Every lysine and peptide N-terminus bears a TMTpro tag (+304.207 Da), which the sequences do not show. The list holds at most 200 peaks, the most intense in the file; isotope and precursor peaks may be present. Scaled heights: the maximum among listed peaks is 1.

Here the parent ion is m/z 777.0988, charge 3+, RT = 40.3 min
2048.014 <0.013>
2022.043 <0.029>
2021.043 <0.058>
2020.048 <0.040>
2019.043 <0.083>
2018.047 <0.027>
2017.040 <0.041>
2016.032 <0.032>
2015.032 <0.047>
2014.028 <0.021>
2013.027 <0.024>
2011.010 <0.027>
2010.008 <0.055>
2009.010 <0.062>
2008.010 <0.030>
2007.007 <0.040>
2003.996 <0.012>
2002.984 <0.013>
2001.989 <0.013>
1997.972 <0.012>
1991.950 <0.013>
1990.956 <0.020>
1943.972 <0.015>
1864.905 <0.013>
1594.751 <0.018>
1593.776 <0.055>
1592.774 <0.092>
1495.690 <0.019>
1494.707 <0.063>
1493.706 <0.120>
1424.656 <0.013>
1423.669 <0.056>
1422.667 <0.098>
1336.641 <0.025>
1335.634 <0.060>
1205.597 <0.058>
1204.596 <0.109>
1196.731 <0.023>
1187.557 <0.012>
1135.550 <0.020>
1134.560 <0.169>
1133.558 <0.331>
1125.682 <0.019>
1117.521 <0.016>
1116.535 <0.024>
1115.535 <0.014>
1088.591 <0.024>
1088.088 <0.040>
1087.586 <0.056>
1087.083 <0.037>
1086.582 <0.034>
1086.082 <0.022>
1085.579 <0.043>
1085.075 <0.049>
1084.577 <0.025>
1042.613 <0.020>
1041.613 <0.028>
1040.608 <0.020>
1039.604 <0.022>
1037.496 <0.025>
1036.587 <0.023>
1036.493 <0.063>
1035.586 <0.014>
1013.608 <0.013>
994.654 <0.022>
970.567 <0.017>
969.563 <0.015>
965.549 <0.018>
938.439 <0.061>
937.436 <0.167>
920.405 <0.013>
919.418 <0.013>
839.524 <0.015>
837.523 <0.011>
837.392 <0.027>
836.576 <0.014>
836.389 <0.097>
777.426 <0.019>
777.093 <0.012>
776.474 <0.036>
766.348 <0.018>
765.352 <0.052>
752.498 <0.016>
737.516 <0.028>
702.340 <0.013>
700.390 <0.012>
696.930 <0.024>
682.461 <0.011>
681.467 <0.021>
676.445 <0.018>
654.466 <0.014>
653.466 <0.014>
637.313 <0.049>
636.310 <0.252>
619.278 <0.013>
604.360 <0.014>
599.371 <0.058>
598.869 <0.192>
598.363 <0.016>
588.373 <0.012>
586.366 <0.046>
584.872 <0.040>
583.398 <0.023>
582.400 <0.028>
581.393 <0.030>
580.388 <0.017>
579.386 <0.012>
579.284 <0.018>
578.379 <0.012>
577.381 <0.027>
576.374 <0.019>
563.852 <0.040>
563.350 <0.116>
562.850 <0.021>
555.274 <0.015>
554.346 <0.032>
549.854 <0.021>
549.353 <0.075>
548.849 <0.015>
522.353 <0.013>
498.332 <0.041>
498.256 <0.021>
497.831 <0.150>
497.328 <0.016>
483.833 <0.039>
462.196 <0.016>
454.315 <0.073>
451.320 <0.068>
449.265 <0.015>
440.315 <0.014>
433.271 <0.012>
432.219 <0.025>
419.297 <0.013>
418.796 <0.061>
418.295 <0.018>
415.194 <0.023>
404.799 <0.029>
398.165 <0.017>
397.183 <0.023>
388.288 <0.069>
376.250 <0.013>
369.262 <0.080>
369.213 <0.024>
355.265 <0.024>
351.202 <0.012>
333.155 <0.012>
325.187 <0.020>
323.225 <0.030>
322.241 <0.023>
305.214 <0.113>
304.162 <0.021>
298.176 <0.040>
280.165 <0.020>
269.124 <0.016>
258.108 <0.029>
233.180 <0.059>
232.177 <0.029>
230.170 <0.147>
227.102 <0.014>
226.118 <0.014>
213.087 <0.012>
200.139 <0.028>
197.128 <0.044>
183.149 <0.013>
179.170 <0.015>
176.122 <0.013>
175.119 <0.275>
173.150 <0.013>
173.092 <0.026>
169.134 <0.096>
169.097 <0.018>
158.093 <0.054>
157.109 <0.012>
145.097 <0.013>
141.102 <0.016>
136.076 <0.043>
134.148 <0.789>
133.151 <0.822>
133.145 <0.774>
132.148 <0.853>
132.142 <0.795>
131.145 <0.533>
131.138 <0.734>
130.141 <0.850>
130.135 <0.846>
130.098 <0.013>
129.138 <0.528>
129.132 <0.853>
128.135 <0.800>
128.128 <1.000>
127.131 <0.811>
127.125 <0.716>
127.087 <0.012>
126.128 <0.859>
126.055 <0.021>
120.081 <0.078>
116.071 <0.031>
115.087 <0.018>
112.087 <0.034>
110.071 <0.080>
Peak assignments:
175.119 y1 +R
304.162 y2 +E
432.219 y3 +Q
579.284 y4 +F
636.310 y5 +G
765.352 y6 +E
836.389 y7 +A
937.436 y8 +T
1133.558 y10 +PV
1204.596 y11 +A
1335.634 y12 +M
1422.667 y13 +S
1493.706 y14 +A
1592.774 y15 +V
737.516 b1 +K
369.262 b1(2+)
836.576 b2 +V
418.796 b2(2+)
454.315 b3(2+) +A
994.654 b4 +S
497.831 b4(2+)
563.350 b5(2+) +M
1196.731 b6 +A
598.869 b6(2+)
696.930 b8(2+) +PV
157.109 y1-H2O
158.093 y1-NH3
415.194 y3-NH3
619.278 y5-NH3
919.418 y8-H2O
920.405 y8-NH3
1116.535 y10-NH3
554.346 b5-H2O(2+)
141.102 AP-CO internal
145.097 TA-CO internal
169.097 AP internal
169.134 PV-CO internal
173.092 TA internal
197.128 PV internal
258.108 QE internal
280.165 PVT-H2O internal
298.176 PVT internal
333.155 GFQ internal
369.213 APVT internal
462.196 EGFQ internal
498.256 PVTAE internal
555.274 PVTAEG internal
112.087 immonium R-NH3
120.081 immonium F
305.214 cleaved tag
126.128 reporter
127.125 reporter
127.131 reporter
128.128 reporter
128.135 reporter
129.132 reporter
129.138 reporter
130.135 reporter
130.141 reporter
131.138 reporter
131.145 reporter
132.142 reporter
132.148 reporter
133.145 reporter
133.151 reporter
134.148 reporter
176.122 y1 13C
419.297 b2(2+) 13C
498.332 b4(2+) 13C
563.852 b5(2+) 13C
599.371 b6(2+) 13C
637.313 y5 13C
837.392 y7 13C
938.439 y8 13C
1134.560 y10 13C
1205.597 y11 13C
1336.641 y12 13C
1423.669 y13 13C
1494.707 y14 13C
1593.776 y15 13C
Putative IDs: {"KVASMAPVTAEGFQER": 0.99}
Mods: only the fixed ones; Chemical formula: C90[13C]14H171N23[15N]4O30S; Monoisotopic mass: 2328.2757 Da; Precursor error: -0.5 ppm; Matched intensity: 84%; Bonds covered: 14 of 15; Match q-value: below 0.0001; Source protein: Cytoplasmic 60S subunit biogenesis factor ZNF622 (ZNF622, Q969S3); Protein's organism: Homo sapiens

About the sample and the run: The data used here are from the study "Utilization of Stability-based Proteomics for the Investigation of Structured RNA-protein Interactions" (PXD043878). Species of origin: Homo sapiens. Conditions of this sample: strain: LNCaP; material: nuclear lysate. Digestion was done with trypsin. Instrument: Orbitrap Exploris 480, HCD.